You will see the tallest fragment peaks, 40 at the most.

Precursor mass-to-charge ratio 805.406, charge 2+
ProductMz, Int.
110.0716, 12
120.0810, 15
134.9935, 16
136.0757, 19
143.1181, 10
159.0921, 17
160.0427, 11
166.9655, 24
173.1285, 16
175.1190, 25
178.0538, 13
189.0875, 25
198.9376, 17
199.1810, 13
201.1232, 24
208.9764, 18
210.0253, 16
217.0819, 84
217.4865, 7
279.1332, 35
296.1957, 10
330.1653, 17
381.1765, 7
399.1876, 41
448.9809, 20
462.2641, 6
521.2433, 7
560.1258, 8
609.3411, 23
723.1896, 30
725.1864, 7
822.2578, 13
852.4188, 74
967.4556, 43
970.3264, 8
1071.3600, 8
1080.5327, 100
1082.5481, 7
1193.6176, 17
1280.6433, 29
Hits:
* SELSILDNEFSSIR: 99%
Theoretical neutral mass: 1608.7995 Da
Cleavages seen: 9 of 13
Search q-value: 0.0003
Taxon: Ixodes scapularis
Measured neutral mass: 1608.797 Da
Order not fixed by the main ion series: S1-E2, N8-E9, S11-I13
Fragment ions:
| m/z | ion |
|---|---|
| 120.0810 | F immonium |
| 173.1285 | internal LS-28 |
| 175.1190 | y1 |
| 189.0875 | a2 |
| 201.1232 | internal LS |
| 217.0819 | b2 |
| 330.1653 | b3 |
| 399.1876 | b4-18 |
| 462.2641 | y4 |
| 609.3411 | y5 |
| 852.4188 | y7 |
| 967.4556 | y8 |
| 1080.5327 | y9 |
| 1193.6176 | y10 |
| 1280.6433 | y11 |

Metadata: organism=Ixodes scapularis. Experimental condition: material: salivary gland extracellular vesicles; time: partially fed adult female, 24 hours ex vivo culture; medium: L15C300 vesicle-free medium; extract: sucrose gradient vesicle fraction. The proteins had been digested by trypsin. Instrument of acquisition: Q Exactive HF.